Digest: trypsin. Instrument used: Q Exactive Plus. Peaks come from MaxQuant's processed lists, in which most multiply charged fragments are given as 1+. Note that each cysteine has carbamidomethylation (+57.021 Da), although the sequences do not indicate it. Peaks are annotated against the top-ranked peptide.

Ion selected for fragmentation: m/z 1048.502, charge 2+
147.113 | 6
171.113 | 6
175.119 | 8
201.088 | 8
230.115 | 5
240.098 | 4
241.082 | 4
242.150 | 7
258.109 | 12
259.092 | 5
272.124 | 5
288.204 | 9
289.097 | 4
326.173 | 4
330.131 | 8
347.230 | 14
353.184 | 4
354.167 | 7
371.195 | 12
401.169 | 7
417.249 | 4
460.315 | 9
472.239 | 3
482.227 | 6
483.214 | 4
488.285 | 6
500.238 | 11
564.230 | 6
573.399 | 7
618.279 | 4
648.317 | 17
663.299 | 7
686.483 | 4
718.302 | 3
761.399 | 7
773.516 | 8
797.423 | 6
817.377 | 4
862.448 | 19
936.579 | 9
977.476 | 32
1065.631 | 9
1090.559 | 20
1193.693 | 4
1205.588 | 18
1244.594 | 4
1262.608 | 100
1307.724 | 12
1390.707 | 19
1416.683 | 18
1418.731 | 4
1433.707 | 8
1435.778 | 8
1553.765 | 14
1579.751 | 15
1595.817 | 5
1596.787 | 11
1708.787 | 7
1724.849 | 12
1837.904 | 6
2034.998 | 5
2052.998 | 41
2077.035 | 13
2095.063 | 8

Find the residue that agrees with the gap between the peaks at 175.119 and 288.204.
A residue mass of 113.084, that of leucine or isoleucine (L/I), matches the observed gap of 113.085.

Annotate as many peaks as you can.
- 175.119: y1
- 288.204: y2
- 417.249: y3
- 488.285: y4
- 648.317: y5
- 761.399: y6
- 862.448: y7
- 977.476: y8
- 1090.559: y9
- 1205.588: y10
- 1262.608: y11
- 1433.707: y12
- 1596.787: y13
- 171.113: b2
- 242.150: b3
- 371.195: b4
- 500.238: b5
- 663.299: b6
- 1244.594: y11-H2O
- 1416.683: y12-NH3
- 1579.751: y13-NH3
- 1708.787: y14-NH3
- 353.184: b4-H2O
- 482.227: b5-H2O
- 817.377: b7-NH3
- 472.239: a5
- 201.088: AE internal
- 241.082: EE-H2O internal
- 259.092: EE internal
- 272.124: AAE internal
- 330.131: AEE internal
- 401.169: AAEE internal

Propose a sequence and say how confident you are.
VAAEEYK(+43.01)GDIDTLCAELR (good, 90%)